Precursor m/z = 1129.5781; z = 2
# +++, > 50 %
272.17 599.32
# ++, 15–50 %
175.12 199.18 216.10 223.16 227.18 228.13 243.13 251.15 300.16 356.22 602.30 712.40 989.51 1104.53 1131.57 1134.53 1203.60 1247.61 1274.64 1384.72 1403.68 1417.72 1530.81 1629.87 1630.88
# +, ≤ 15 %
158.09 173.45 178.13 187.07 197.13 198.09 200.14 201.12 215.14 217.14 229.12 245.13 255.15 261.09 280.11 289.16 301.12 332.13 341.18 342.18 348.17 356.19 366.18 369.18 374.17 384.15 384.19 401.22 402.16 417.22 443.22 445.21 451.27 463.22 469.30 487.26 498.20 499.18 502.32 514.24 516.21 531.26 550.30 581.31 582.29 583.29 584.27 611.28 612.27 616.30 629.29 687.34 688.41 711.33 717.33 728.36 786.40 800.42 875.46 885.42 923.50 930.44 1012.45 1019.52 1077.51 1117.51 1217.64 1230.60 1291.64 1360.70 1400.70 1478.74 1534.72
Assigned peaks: 175.12 (y1 +R); 289.16 (y2 +N); 417.22 (y3 +Q); 531.26 (y4 +N); 602.30 (y5 +A); 717.33 (y6 +D); 930.44 (y8 +NV); 1077.51 (y9 +F); 1134.53 (y10 +G); 1247.61 (y11 +I); 1360.70 (y12 +I); 1417.72 (y13 +G); 1530.81 (y14 +L); 1629.87 (y15 +V); 187.07 (b2 +GE); 301.12 (b3 +N); 402.16 (b4 +T); 516.21 (b5 +N); 629.29 (b6 +I); 728.36 (b7 +V); 158.09 (y1-17); 514.24 (y4-17); 1117.51 (y10-17); 1230.60 (y11-17); 1400.70 (y13-17); 384.15 (b4-18); 498.20 (b5-18); 499.18 (b5-17); 611.28 (b6-18); 612.27 (b6-17); 711.33 (b7-17); 443.22 (int(NTNI)); 1630.88 (y15 13C)
What it could be: {"GENTNIVLGIIGFNVDANQNR": 0.99}
Modifications: none
Elemental formula: C96H156N30O33
Calculated mass: 2257.1451 Da
Precursor error: -1.5 ppm
Backbone bonds with an ion: 18 of 20
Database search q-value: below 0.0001
Organism: Fusobacterium nucleatum
Neutral mass: 2257.142 Da
Order taken from the database: G1-E2, N14-V15

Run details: Organism(s): Fusobacterium nucleatum subsp. nucleatum ATCC 23726. Sample details: strain: ATCC 23726; material: cells; genome: NZ_CP028109.1. Protein cleavage by trypsin. Instrument and fragmentation method: Orbitrap Fusion, HCD.